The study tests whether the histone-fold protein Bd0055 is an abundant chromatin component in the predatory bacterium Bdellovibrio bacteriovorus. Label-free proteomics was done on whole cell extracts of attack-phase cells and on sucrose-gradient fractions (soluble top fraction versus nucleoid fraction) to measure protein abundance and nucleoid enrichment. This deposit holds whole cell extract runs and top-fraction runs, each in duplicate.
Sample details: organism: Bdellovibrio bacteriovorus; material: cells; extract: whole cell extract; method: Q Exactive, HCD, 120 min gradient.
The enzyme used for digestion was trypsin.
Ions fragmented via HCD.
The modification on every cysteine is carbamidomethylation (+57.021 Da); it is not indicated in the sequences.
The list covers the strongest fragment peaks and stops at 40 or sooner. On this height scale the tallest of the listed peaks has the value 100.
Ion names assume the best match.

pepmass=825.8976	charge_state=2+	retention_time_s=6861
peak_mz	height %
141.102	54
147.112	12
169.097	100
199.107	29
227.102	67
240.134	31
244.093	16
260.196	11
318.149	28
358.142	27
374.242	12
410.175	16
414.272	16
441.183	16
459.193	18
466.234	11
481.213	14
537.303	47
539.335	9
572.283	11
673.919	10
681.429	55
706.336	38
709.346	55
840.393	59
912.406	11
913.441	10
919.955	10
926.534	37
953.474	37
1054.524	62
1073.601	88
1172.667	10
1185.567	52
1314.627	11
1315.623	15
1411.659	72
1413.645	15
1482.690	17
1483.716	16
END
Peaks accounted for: 147.112 (y1 +K); 260.196 (y2 +L); 374.242 (y3 +N); 537.303 (y4 +Y); 709.346 (y6 +GD); 840.393 (y7 +M); 953.474 (y8 +I); 1054.524 (y9 +T); 1185.567 (y10 +M); 1314.627 (y11 +E); 1411.659 (y12 +P); 706.336 (y12²⁺); 1482.690 (y13 +A); 169.097 (b2 +AP); 240.134 (b3 +A); 466.234 (b5 +PE); 141.102 (a2); 199.107 (internal-PE-CO); 227.102 (internal-PE); 358.142 (internal-PEM); 459.193 (internal-PEMT); 1315.623 (y11 13C)
Call: APAPEMTIMGDYNLK, almost certain, 99%
Modifications: none
Theoretical neutral mass: 1649.7793 Da
Error: +0.8 ppm
Intensity explained: 68%
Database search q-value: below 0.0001
Protein: Outer membrane beta-barrel domain-containing protein (Bd0828, Q6MPM0)